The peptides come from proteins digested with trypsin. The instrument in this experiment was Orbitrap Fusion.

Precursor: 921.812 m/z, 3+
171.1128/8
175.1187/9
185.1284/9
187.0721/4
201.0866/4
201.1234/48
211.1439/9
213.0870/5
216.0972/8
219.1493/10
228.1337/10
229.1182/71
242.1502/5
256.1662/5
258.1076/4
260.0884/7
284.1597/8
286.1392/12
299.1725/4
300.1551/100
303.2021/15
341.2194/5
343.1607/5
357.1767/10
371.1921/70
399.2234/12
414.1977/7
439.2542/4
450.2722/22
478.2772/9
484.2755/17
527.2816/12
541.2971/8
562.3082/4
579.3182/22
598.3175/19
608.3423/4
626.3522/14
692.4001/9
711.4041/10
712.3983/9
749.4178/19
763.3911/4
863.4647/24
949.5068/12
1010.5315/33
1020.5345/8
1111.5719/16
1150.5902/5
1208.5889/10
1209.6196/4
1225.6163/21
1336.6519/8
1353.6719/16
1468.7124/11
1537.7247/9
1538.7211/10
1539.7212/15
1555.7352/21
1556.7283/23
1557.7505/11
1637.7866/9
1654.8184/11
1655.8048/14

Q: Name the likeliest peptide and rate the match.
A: DLAALGGILDAVVSDGANTFNGLEFGVK [99%]

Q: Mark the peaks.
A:
* 171.1128 = internal-LG
* 185.1284 = internal-LA
* 187.0721 = internal-DA
* 201.1234 = a2
* 216.0972 = internal-NT
* 228.1337 = internal-LGG
* 229.1182 = b2
* 242.1502 = internal-ALG
* 256.1662 = internal-LAA
* 260.0884 = internal-SDG
* 286.1392 = internal-DAV
* 299.1725 = internal-ALGG
* 300.1551 = b3
* 303.2021 = y3
* 341.2194 = internal-LGGI
* 371.1921 = b4
* 399.2234 = internal-GILD
* 414.1977 = internal-NGLE
* 450.2722 = y4
* 484.2755 = b5
* 541.2971 = b6
* 579.3182 = y5
* 598.3175 = b7
* 692.4001 = y6
* 711.4041 = b8
* 749.4178 = y7
* 863.4647 = y8
* 1111.5719 = y10
* 1208.5889 = y11-NH3
* 1225.6163 = y11
* 1336.6519 = y13-NH3
* 1353.6719 = y13
* 1468.7124 = y14
* 1537.7247 = y15-H2O
* 1538.7211 = y15-NH3
* 1539.7212 = y15-NH3 isotope
* 1555.7352 = y15
* 1556.7283 = y15 isotope
* 1637.7866 = y16-NH3
* 1654.8184 = y16

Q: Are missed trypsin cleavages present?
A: Zero.

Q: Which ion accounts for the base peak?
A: You are looking at b3 at m/z 300.1551, which corresponds to the first 3 residues (DLA), charge 1+.